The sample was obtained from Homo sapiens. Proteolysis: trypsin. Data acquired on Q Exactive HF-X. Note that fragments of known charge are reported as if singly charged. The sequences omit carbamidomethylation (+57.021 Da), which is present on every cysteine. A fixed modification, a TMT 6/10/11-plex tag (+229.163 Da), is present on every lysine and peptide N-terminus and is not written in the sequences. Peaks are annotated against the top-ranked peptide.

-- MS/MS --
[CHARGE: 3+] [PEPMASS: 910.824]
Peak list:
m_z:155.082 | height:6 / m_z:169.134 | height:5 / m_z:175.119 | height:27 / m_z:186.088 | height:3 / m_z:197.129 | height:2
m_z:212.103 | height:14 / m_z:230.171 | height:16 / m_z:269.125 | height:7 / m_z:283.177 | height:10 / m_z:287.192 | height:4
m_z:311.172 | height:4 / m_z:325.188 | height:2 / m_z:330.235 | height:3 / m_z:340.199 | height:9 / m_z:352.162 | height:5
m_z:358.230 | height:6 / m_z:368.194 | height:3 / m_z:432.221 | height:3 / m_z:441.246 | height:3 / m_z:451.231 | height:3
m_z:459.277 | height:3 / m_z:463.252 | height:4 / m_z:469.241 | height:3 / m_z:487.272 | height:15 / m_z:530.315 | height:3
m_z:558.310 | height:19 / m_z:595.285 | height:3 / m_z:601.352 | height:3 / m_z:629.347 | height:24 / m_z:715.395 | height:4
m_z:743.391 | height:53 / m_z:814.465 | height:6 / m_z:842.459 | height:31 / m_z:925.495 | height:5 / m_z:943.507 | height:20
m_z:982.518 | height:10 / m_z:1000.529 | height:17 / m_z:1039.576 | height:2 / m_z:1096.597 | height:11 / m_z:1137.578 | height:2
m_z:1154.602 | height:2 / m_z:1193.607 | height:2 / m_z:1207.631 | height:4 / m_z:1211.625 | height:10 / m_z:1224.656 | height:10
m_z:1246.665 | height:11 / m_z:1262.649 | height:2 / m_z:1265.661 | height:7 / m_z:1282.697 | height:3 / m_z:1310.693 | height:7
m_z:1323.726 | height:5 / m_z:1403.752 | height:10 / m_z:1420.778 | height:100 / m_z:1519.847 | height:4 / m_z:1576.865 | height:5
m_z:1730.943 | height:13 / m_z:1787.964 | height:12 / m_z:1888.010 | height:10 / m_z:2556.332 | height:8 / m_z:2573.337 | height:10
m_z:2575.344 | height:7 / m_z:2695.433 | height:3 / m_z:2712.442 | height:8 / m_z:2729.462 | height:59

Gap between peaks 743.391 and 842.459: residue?
The gap comes to 99.068. The residue that fits is valine (V), residue mass 99.068.

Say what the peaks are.
175.119 -> y1 +R; 432.221 -> y4 +AAD; 595.285 -> y5 +Y; 1039.576 -> y7 +SK; 1096.597 -> y8 +G; 1224.656 -> y9 +Q; 1323.726 -> y10 +V; 1420.778 -> y11 +P; 1519.847 -> y12 +V; 1576.865 -> y13 +G; 1730.943 -> y15 +PG; 1787.964 -> y16 +G; 287.192 -> b1 +G; 358.230 -> b2 +A; 487.272 -> b3 +E; 558.310 -> b4 +A; 629.347 -> b5 +A; 743.391 -> b6 +N; 842.459 -> b7 +V; 943.507 -> b8 +T; 1000.529 -> b9 +G; 1154.602 -> b11 +PG; 1211.625 -> b12 +G; 1310.693 -> b13 +V; 2556.332 -> b23; 1207.631 -> y9-NH3; 1403.752 -> y11-NH3; 925.495 -> b8-H2O; 982.518 -> b9-H2O; 1137.578 -> b11-NH3; 1193.607 -> b12-H2O; 330.235 -> a2; 459.277 -> a3; 530.315 -> a4; 601.352 -> a5; 715.395 -> a6; 814.465 -> a7; 1282.697 -> a13; 155.082 -> int. GP; 169.134 -> int. VP-CO; 186.088 -> int. AN; 197.129 -> int. VP; 212.103 -> int. GPG; 269.125 -> int. GPGG; 311.172 -> int. PGGV; 325.188 -> int. PVQ; 469.241 -> int. PVQGS; 230.171 -> whole tag

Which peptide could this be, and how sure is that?
GAEAANVTGPGGVPVQGSKYAADR
ID confidence: 0.99

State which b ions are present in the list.
b1, b2, b3, b4, b5, b6, b7, b8, b9, b11, b12, b13 and b23.